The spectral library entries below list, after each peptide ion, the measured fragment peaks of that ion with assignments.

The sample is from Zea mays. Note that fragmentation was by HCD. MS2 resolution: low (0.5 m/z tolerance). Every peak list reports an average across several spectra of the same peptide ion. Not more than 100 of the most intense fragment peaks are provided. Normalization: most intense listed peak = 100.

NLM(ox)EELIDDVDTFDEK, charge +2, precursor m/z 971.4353
129.33 -> 56 "y1-H2O"
136.03 -> 38
141.15 -> 20
147.14 -> 26 "y1"
157.15 -> 22
159.13 -> 26
169.21 -> 44
173.17 -> 21
175.13 -> 36
183.10 -> 29
185.16 -> 35
186.13 -> 86
187.19 -> 28
197.16 -> 27
199.13 -> 26
200.27 -> 31 "a2"
201.21 -> 23
212.19 -> 19
213.16 -> 29
214.08 -> 19
217.16 -> 22
227.15 -> 18
228.23 -> 33 "b2"
231.18 -> 19
235.11 -> 21
240.08 -> 22
243.16 -> 29
244.18 -> 19
245.22 -> 22
249.21 -> 34
254.17 -> 24
256.24 -> 21
258.17 -> 24 "y2-H2O"
259.10 -> 37
272.20 -> 38
276.17 -> 39 "y2"
277.09 -> 53
284.13 -> 25
299.21 -> 92
300.15 -> 31
311.29 -> 25
314.16 -> 20
330.24 -> 22
342.14 -> 26
353.23 -> 24
357.16 -> 24 "b3-H2O"
358.31 -> 19
370.34 -> 24
371.32 -> 24
375.25 -> 44 "b3"
391.19 -> 27 "y3"
406.17 -> 48
427.25 -> 19
441.23 -> 20
455.27 -> 31
473.35 -> 19
491.25 -> 20
504.42 -> 31 "b4"
519.39 -> 22
538.39 -> 30 "y4"
546.29 -> 18
569.48 -> 20
588.33 -> 20
590.34 -> 23
632.43 -> 22
633.52 -> 36 "b5"
639.49 -> 58 "y5"
640.43 -> 20 "y5 isotope"
700.47 -> 22
701.48 -> 20
746.53 -> 31 "b6"
753.57 -> 20
754.40 -> 54 "y6"
772.61 -> 19
782.76 -> 19
804.74 -> 20
827.63 -> 38
828.58 -> 24
853.52 -> 25 "y7"
866.59 -> 20
887.64 -> 24
904.31 -> 21
962.57 -> 20 "p-H2O 2+"
968.50 -> 35 "y8"
974.67 -> 20 "b8"
982.55 -> 19
1083.54 -> 100 "y9"
1084.53 -> 48 "y9 isotope"
1141.83 -> 25
1143.70 -> 76
1144.71 -> 66
1145.72 -> 38
1196.54 -> 77 "y10"
1197.63 -> 37 "y10 isotope"
1223.80 -> 51
1224.84 -> 33
1261.73 -> 20
1309.76 -> 58 "y11"
1310.79 -> 19 "y11 isotope"
1567.90 -> 20 "y13"
ID confidence: 99%